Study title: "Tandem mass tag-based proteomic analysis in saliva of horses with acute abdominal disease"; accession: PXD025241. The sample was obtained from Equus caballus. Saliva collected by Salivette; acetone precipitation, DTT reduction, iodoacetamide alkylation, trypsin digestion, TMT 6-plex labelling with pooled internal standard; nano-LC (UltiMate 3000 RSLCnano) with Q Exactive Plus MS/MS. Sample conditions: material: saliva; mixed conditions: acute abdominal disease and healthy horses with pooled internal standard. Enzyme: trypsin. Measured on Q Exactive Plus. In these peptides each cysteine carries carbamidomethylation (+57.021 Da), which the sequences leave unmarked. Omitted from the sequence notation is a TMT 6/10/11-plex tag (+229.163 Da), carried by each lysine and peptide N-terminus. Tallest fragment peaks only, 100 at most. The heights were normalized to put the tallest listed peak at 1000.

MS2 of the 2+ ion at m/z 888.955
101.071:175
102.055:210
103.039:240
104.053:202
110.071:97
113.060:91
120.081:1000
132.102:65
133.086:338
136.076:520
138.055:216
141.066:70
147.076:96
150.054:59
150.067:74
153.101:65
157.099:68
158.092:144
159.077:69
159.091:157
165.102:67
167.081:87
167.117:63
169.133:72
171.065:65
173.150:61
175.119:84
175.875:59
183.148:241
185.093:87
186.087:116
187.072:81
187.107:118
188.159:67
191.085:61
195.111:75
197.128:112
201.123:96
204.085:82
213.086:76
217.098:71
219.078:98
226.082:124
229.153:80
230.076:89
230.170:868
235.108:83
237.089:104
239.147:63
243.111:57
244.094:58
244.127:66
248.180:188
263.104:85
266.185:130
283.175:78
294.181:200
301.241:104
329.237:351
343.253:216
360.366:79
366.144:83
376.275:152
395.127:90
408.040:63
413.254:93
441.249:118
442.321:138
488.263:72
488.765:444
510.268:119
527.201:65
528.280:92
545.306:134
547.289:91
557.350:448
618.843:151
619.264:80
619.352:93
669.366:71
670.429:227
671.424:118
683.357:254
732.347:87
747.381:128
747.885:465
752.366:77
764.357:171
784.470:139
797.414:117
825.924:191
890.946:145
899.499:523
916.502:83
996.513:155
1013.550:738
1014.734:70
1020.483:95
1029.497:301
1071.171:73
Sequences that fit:
1) VLDINDNPPVFSMS (prob. 99%)
PTMs: only the fixed ones
Molecular formula: C76[13C]4H126N17[15N]O25S
Backbone bonds with an ion: 8 of 13
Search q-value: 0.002
Specificity: one end was not made by the enzyme
Fragment ions: 237.089 -> y2 | 764.357 -> y7 | 329.237 -> b1 | 442.321 -> b2 | 557.350 -> b3 | 670.429 -> b4 | 784.470 -> b5 | 899.499 -> b6 | 1013.550 -> b7 | 219.078 -> y2-H2O | 996.513 -> b7-NH3 | 301.241 -> a1 | 294.181 -> int(PPV) | 366.144 -> int(FSM) | 441.249 -> int(PPVF) | 528.280 -> int(PPVFS) | 104.053 -> Imm-M | 120.081 -> Imm-F | 230.170 -> tag ion